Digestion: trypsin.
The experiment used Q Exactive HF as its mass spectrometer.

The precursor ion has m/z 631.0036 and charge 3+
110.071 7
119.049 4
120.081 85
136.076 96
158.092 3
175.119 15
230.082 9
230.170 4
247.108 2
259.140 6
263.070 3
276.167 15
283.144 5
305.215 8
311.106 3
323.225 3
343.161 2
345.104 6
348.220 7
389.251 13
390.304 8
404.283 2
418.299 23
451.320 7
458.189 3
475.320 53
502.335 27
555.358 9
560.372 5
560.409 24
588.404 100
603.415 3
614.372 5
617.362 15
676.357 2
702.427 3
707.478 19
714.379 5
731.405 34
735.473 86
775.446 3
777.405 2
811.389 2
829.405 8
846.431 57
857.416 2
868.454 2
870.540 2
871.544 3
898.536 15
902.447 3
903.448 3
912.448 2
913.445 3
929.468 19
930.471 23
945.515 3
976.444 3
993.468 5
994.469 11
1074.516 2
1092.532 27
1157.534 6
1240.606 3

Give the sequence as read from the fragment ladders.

A neutral mass of 1889.989 Da follows from the precursor at m/z 631.0036 with charge 3+.

Starting from water plus a proton (19.018), the y series reads from the C-terminus:
y1 175.119: +156.101 = R
y2 276.167: +101.048 = T
y3 389.251: +113.084 = L/I
y4 502.335: +113.084 = L/I
y5 617.362: +115.027 = D
y6 731.405: +114.043 = N
y7 846.431: +115.026 = D
y8 993.468: +147.037 = M(+15.99)
Gap between the last y ion and the whole peptide (MH+): 897.53 = a gap (residues unknown)

Here is the b series, read from the N-terminus and starting from a proton (1.007):
b1 418.299: +417.292 = L/I with the terminal +304.21
b2 475.320: +57.021 = G
b3 588.404: +113.084 = L/I
b4 735.473: +147.069 = F
b5 898.536: +163.063 = Y

The assignment is (+304.21)-IGLFYM(+15.99)DNDLITR, and calculation gives its mass as 1889.988 Da. The masses do not tell L from I, so that choice is not read from the ladders.

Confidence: 99%
Peak labels: 120.081 = F immonium | 136.076 = Y immonium | 158.092 = y(1)-NH3 | 175.119 = y(1) | 259.140 = y(2)-NH3 | 263.070 = int(M(+15.99)D) | 276.167 = y(2) | 305.215 = intact tag | 311.106 = int(YM(+15.99)) | 343.161 = int(NDL) | 345.104 = int(DND) | 389.251 = y(3) | 390.304 = a(1) | 418.299 = b(1) | 458.189 = int(DNDL) | 475.320 = b(2) | 502.335 = y(4) | 560.409 = a(3) | 588.404 = b(3) | 617.362 = y(5) | 707.478 = a(4) | 714.379 = y(6)-NH3 | 731.405 = y(6) | 735.473 = b(4) | 829.405 = y(7)-NH3 | 846.431 = y(7) | 870.540 = a(5) | 898.536 = b(5) | 929.468 = y(8)-CH4SO | 976.444 = y(8)-NH3 | 993.468 = y(8) | 1092.532 = y(9)-CH4SO